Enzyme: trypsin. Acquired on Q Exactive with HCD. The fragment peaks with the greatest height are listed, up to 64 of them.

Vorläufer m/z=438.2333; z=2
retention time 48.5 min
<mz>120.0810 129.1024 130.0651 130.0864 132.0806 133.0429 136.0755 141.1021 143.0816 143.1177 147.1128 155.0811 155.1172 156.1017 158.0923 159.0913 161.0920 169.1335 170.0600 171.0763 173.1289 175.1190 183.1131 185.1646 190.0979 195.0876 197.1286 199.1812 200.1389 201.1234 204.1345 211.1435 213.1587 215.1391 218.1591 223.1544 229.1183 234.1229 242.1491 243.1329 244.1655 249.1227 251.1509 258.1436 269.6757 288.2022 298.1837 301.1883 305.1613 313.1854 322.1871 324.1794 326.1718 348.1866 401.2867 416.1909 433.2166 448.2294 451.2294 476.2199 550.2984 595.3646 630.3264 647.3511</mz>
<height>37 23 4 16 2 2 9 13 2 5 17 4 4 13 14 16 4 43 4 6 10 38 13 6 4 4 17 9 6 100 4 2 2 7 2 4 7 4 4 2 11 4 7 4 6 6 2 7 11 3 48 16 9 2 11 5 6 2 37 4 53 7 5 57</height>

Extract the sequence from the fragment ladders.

The 2+ precursor ion, m/z 438.2333, has neutral mass 874.452 Da.

We read the y series from the C-terminus, starting from water plus a proton (19.018):
y1 175.1190: +156.1012 = R
y2 322.1871: +147.0681 = F
y3 451.2294: +129.0423 = E
y4 550.2984: +99.0690 = V
y5 647.3511: +97.0527 = P
The gap from the last y ion to the whole peptide (MH+) is 228.11, which corresponds to possibly D + L/I, or E + V, or M + P (order not shown)

b series, N-terminal residue first, counted from a proton (1.007):
b2 229.1183: +228.1110 = possibly D + L/I, or E + V, or M + P (order not shown)
b3 326.1718: +97.0535 = P

These singly charged ions give only part of the sequence: <228.1110>PVEFR.

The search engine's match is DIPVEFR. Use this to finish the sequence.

228.1110 = DI (calculated 228.111)
Peptide mass: 874.455 Da (calculated).

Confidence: firm, 99%
Fragment ions:
* 120.0810 = immonium F
* 158.0923 = y1-NH3
* 169.1335 = int(PV-CO)
* 175.1190 = y1
* 197.1286 = int(PV)
* 201.1234 = a2
* 211.1435 = int(IP)
* 229.1183 = b2
* 305.1613 = y2-NH3
* 322.1871 = y2
* 324.1794 = y5(2+)
* 326.1718 = b3
* 433.2166 = y3-H2O
* 451.2294 = y3
* 550.2984 = y4
* 630.3264 = y5-NH3
* 647.3511 = y5